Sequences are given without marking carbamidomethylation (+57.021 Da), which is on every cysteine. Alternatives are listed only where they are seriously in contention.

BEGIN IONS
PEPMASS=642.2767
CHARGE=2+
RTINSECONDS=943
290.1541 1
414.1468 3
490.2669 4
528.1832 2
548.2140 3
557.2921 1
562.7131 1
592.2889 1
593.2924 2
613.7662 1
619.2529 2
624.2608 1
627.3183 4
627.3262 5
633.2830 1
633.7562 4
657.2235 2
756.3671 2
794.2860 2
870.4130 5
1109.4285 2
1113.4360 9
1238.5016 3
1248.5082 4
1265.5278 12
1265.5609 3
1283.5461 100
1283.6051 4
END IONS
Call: GLY[Phospho]NEHTVDR - 99%
Mods: phosphorylation on Y3; Theoretical neutral mass: 1282.5343 Da; Precursor mass error: +3.5 ppm; Intensity explained: 79%; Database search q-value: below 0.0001; Source protein: RNA demethylase ALKBH5 (ALKBH5, Q6P6C2); Protein positions: 117-126; Species: Homo sapiens; Neutral mass: 1282.539 Da; Stretches of unproven order: T7-D9
Peaks accounted for:
| m/z | ion |
|---|---|
| 1283.5461 | precursor |
| 1113.4360 | y8 |
| 870.4130 | y7 |
| 627.3183 | y5 |
| 490.2669 | y4 |
| 633.7562 | precursor-NH3++ |
| 414.1468 | b3 |
| 548.2140 | y8-H2O++ |
| 756.3671 | y6 |
| 657.2235 | b5 |
| 1109.4285 | b9 |
| 593.2924 | precursor-H3PO4++ |
| 794.2860 | b6 |
| 528.1832 | b4 |
| 613.7662 | y9++ |

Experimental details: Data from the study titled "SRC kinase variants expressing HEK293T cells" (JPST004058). The sample under study is from Homo sapiens. HEK293T cells expressing GFP-fused SRC kinase domain variants were compared with GFP-only control cells. Phosphopeptides were enriched and analysed by phosphoproteomics to study the effects of the variants. The digesting enzyme was trypsin.